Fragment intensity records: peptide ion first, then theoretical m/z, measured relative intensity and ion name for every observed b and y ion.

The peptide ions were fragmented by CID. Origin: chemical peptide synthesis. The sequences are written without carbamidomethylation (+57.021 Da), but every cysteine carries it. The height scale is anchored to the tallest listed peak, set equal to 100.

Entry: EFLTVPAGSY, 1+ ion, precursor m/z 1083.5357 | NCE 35
<peaks>
* 494.225 ; intensité 100 = y5
* 590.318 ; intensité 6 = b5
* 593.293 ; intensité 4 = y6
* 694.341 ; intensité 3 = y7
* 807.425 ; intensité 2 = y8
* 815.430 ; intensité 2 = b8
* 902.462 ; intensité 9 = b9
</peaks>

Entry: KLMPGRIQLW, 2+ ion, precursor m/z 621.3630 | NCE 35
<peaks>
* 205.097 ; intensité 6 = y1
* 242.186 ; intensité 6 = b2
* 318.181 ; intensité 5 = y2
* 373.227 ; intensité 18 = b3
* 398.747 ; intensité 2 = b7²⁺
* 435.253 ; intensité 10 = y7²⁺
* 446.240 ; intensité 1 = y3
* 462.776 ; intensité 8 = b8²⁺
* 500.773 ; intensité 12 = y8²⁺
* 519.318 ; intensité 36 = b9²⁺
* 557.315 ; intensité 2 = y9²⁺
* 559.324 ; intensité 2 = y4
* 683.402 ; intensité 4 = b6
* 772.446 ; intensité 4 = y6
* 796.486 ; intensité 7 = b7
* 869.499 ; intensité 100 = y7
* 924.545 ; intensité 7 = b8
* 1000.540 ; intensité 42 = y8
* 1037.629 ; intensité 8 = b9
* 1113.624 ; intensité 19 = y9
</peaks>

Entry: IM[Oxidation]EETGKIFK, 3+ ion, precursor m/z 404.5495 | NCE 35
<peaks>
* 147.113 ; intensité 7 = y1
* 204.136 ; intensité 1 = y3²⁺
* 261.127 ; intensité 9 = b2
* 268.184 ; intensité 1 = y4²⁺
* 294.181 ; intensité 5 = y2
* 296.694 ; intensité 3 = y5²⁺
* 347.218 ; intensité 28 = y6²⁺
* 390.169 ; intensité 6 = b3
* 411.740 ; intensité 2 = y7²⁺
* 459.734 ; intensité 4 = b8²⁺
* 476.261 ; intensité 52 = y8²⁺
* 519.212 ; intensité 15 = b4
* 533.268 ; intensité 8 = b9²⁺
* 535.360 ; intensité 1 = y4
* 549.779 ; intensité 100 = y9²⁺
* 592.382 ; intensité 3 = y5
* 677.281 ; intensité 1 = b6
* 693.429 ; intensité 4 = y6
* 805.376 ; intensité 3 = b7
* 822.472 ; intensité 1 = y7
* 918.460 ; intensité 1 = b8
</peaks>

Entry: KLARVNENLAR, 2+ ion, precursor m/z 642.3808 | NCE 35
<peaks>
* 242.186 ; intensité 2 = b2
* 246.156 ; intensité 5 = y2
* 313.223 ; intensité 3 = b3
* 341.722 ; intensité 3 = b6²⁺
* 359.240 ; intensité 7 = y3
* 406.243 ; intensité 1 = b7²⁺
* 463.264 ; intensité 11 = b8²⁺
* 469.325 ; intensité 24 = b4
* 473.283 ; intensité 100 = y4
* 486.273 ; intensité 11 = y8²⁺
* 519.806 ; intensité 21 = b9²⁺
* 521.791 ; intensité 19 = y9²⁺
* 555.325 ; intensité 15 = b10²⁺
* 568.393 ; intensité 10 = b5
* 578.333 ; intensité 23 = y10²⁺
* 602.326 ; intensité 14 = y5
* 682.436 ; intensité 20 = b6
* 716.369 ; intensité 32 = y6
* 811.478 ; intensité 91 = b7
* 815.437 ; intensité 70 = y7
* 925.521 ; intensité 18 = b8
* 1038.605 ; intensité 20 = b9
* 1042.575 ; intensité 1 = y9
* 1109.643 ; intensité 97 = b10
* 1155.659 ; intensité 2 = y10
</peaks>

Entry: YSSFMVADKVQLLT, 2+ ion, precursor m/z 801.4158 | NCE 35
<peaks>
* 233.150 ; intensité 2 = y2
* 346.234 ; intensité 2 = y3
* 474.292 ; intensité 3 = y4
* 485.203 ; intensité 2 = b4
* 573.361 ; intensité 2 = y5
* 616.244 ; intensité 7 = b5
* 628.803 ; intensité 14 = b11²⁺
* 632.852 ; intensité 1 = y11²⁺
* 676.368 ; intensité 15 = y12²⁺
* 685.345 ; intensité 87 = b12²⁺
* 701.456 ; intensité 5 = y6
* 715.312 ; intensité 26 = b6
* 719.884 ; intensité 14 = y13²⁺
* 741.887 ; intensité 100 = b13²⁺
* 786.349 ; intensité 10 = b7
* 816.483 ; intensité 6 = y7
* 887.520 ; intensité 16 = y8
* 901.376 ; intensité 9 = b8
* 986.588 ; intensité 9 = y9
* 1029.471 ; intensité 5 = b9
* 1117.629 ; intensité 4 = y10
* 1128.539 ; intensité 14 = b10
* 1256.598 ; intensité 19 = b11
* 1369.682 ; intensité 18 = b12
</peaks>

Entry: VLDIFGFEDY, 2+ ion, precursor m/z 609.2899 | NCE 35
<peaks>
* 182.081 ; intensité 14 = y1
* 213.160 ; intensité 3 = b2
* 297.108 ; intensité 16 = y2
* 328.187 ; intensité 30 = b3
* 426.151 ; intensité 48 = y3
* 441.271 ; intensité 45 = b4
* 573.219 ; intensité 27 = y4
* 588.339 ; intensité 73 = b5
* 630.241 ; intensité 64 = y5
* 645.361 ; intensité 15 = b6
* 777.309 ; intensité 100 = y6
* 792.429 ; intensité 88 = b7
* 890.393 ; intensité 8 = y7
* 921.472 ; intensité 29 = b8
* 1036.499 ; intensité 33 = b9
</peaks>

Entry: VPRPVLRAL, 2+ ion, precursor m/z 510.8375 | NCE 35
<peaks>
* 197.128 ; intensité 3 = b2
* 203.139 ; intensité 6 = y2
* 334.726 ; intensité 19 = y6²⁺
* 353.230 ; intensité 20 = b3
* 359.240 ; intensité 2 = y3
* 409.772 ; intensité 67 = b7²⁺
* 412.777 ; intensité 19 = y7²⁺
* 445.290 ; intensité 26 = b8²⁺
* 450.282 ; intensité 2 = b4
* 461.303 ; intensité 15 = y8²⁺
* 472.324 ; intensité 4 = y4
* 549.351 ; intensité 7 = b5
* 571.393 ; intensité 2 = y5
* 662.435 ; intensité 13 = b6
* 668.445 ; intensité 100 = y6
</peaks>

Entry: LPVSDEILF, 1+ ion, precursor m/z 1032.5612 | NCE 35
<peaks>
* 397.245 ; intensité 1 = b4
* 512.271 ; intensité 11 = b5
* 641.314 ; intensité 45 = b6
* 723.356 ; intensité 1 = y6
* 754.398 ; intensité 100 = b7
* 822.424 ; intensité 7 = y7
* 867.482 ; intensité 68 = b8
* 919.477 ; intensité 3 = y8
</peaks>

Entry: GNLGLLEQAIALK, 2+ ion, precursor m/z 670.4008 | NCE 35
<peaks>
* 260.197 ; intensité 10 = y2
* 285.156 ; intensité 7 = b3
* 331.234 ; intensité 55 = y3
* 342.177 ; intensité 6 = b4
* 444.318 ; intensité 34 = y4
* 455.261 ; intensité 21 = b5
* 515.355 ; intensité 16 = y5
* 568.345 ; intensité 15 = b6
* 584.869 ; intensité 35 = y11²⁺
* 641.890 ; intensité 2 = y12²⁺
* 643.414 ; intensité 29 = y6
* 697.388 ; intensité 5 = b7
* 772.456 ; intensité 84 = y7
* 825.446 ; intensité 5 = b8
* 885.540 ; intensité 100 = y8
* 896.484 ; intensité 12 = b9
* 998.624 ; intensité 17 = y9
* 1009.568 ; intensité 43 = b10
* 1055.646 ; intensité 43 = y10
* 1080.605 ; intensité 15 = b11
* 1168.730 ; intensité 3 = y11
* 1193.689 ; intensité 33 = b12
</peaks>

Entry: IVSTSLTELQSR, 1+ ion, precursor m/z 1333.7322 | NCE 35
<peaks>
* 488.271 ; intensité 3 = b5
* 503.294 ; intensité 100 = y4
* 601.356 ; intensité 16 = b6
* 632.336 ; intensité 10 = y5
* 702.403 ; intensité 4 = b7
* 733.384 ; intensité 19 = y6
* 831.446 ; intensité 15 = b8
* 846.468 ; intensité 30 = y7
* 933.500 ; intensité 37 = y8
* 944.530 ; intensité 18 = b9
* 1034.548 ; intensité 29 = y9
* 1072.589 ; intensité 9 = b10
* 1121.580 ; intensité 30 = y10
* 1159.620 ; intensité 7 = b11
* 1220.648 ; intensité 12 = y11
</peaks>

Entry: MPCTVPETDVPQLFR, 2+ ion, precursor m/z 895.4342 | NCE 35
<peaks>
* 389.131 ; intensité 3 = b3
* 490.179 ; intensité 2 = b4
* 589.247 ; intensité 19 = b5
* 660.383 ; intensité 12 = y5
* 759.451 ; intensité 9 = y6
* 781.388 ; intensité 1 = y13²⁺
* 829.914 ; intensité 5 = y14²⁺
* 874.478 ; intensité 2 = y7
* 975.526 ; intensité 3 = y8
* 1031.417 ; intensité 3 = b9
* 1130.486 ; intensité 4 = b10
* 1201.621 ; intensité 100 = y10
* 1300.690 ; intensité 4 = y11
* 1401.737 ; intensité 3 = y12
* 1468.681 ; intensité 1 = b13
</peaks>

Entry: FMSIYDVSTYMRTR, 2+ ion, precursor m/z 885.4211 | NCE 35
<peaks>
* 276.167 ; intensité 3 = y2
* 279.116 ; intensité 5 = b2
* 366.148 ; intensité 7 = b3
* 432.268 ; intensité 3 = y3
* 457.729 ; intensité 3 = y7²⁺
* 479.232 ; intensité 6 = b4
* 507.263 ; intensité 100 = y8²⁺
* 563.308 ; intensité 4 = y4
* 564.777 ; intensité 8 = y9²⁺
* 642.296 ; intensité 4 = b5
* 646.309 ; intensité 7 = y10²⁺
* 702.851 ; intensité 9 = y11²⁺
* 726.372 ; intensité 5 = y5
* 746.367 ; intensité 20 = y12²⁺
* 747.841 ; intensité 9 = b12²⁺
* 757.323 ; intensité 17 = b6
* 798.365 ; intensité 6 = b13²⁺
* 811.887 ; intensité 11 = y13²⁺
* 827.419 ; intensité 8 = y6
* 856.391 ; intensité 10 = b7
* 914.451 ; intensité 10 = y7
* 1013.520 ; intensité 48 = y8
* 1128.547 ; intensité 6 = y9
* 1207.534 ; intensité 2 = b10
* 1291.610 ; intensité 6 = y10
* 1494.676 ; intensité 3 = b12
* 1595.723 ; intensité 7 = b13
</peaks>

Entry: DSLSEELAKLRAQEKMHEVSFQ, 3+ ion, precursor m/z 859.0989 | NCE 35
<peaks>
* 294.145 ; intensité 14 = y2
* 316.150 ; intensité 6 = b3
* 373.677 ; intensité 6 = y6²⁺
* 381.177 ; intensité 6 = y3
* 403.182 ; intensité 9 = b4
* 480.245 ; intensité 9 = y4
* 532.225 ; intensité 6 = b5
* 609.288 ; intensité 9 = y5
* 621.838 ; intensité 6 = b11²⁺
* 631.795 ; intensité 11 = y10²⁺
* 657.357 ; intensité 9 = b12²⁺
* 661.268 ; intensité 17 = b6
* 667.314 ; intensité 14 = y11²⁺
* 721.386 ; intensité 9 = b13²⁺
* 745.364 ; intensité 20 = y12²⁺
* 746.347 ; intensité 43 = y6
* 774.352 ; intensité 17 = b7
* 785.907 ; intensité 49 = b14²⁺
* 801.906 ; intensité 57 = y13²⁺
* 845.389 ; intensité 31 = b8
* 849.955 ; intensité 57 = b15²⁺
* 901.473 ; intensité 40 = y15²⁺
* 915.475 ; intensité 11 = b16²⁺
* 958.015 ; intensité 17 = y16²⁺
* 973.484 ; intensité 6 = b9
* 984.004 ; intensité 20 = b17²⁺
* 1005.482 ; intensité 14 = y8
* 1022.536 ; intensité 57 = y17²⁺
* 1048.526 ; intensité 51 = b18²⁺
* 1086.568 ; intensité 11 = b10
* 1087.057 ; intensité 51 = y18²⁺
* 1098.060 ; intensité 100 = b19²⁺
* 1130.573 ; intensité 89 = y19²⁺
* 1134.525 ; intensité 6 = y9
* 1141.576 ; intensité 40 = b20²⁺
* 1187.115 ; intensité 11 = y20²⁺
* 1215.110 ; intensité 94 = b21²⁺
* 1242.669 ; intensité 17 = b11
* 1333.620 ; intensité 6 = y11
* 1570.807 ; intensité 11 = b14
</peaks>

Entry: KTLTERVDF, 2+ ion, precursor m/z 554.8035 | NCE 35
<peaks>
* 166.086 ; intensité 13 = y1
* 222.644 ; intensité 1 = b4²⁺
* 230.150 ; intensité 4 = b2
* 281.113 ; intensité 4 = y2
* 343.234 ; intensité 6 = b3
* 365.216 ; intensité 3 = b6²⁺
* 380.182 ; intensité 4 = y3
* 383.690 ; intensité 4 = y6²⁺
* 414.751 ; intensité 8 = b7²⁺
* 440.232 ; intensité 9 = y7²⁺
* 472.264 ; intensité 100 = b8²⁺
* 490.756 ; intensité 6 = y8²⁺
* 536.283 ; intensité 42 = y4
* 573.324 ; intensité 6 = b5
* 665.325 ; intensité 17 = y5
* 729.425 ; intensité 3 = b6
* 766.373 ; intensité 27 = y6
* 828.494 ; intensité 3 = b7
* 879.457 ; intensité 41 = y7
* 943.521 ; intensité 5 = b8
* 980.505 ; intensité 58 = y8
</peaks>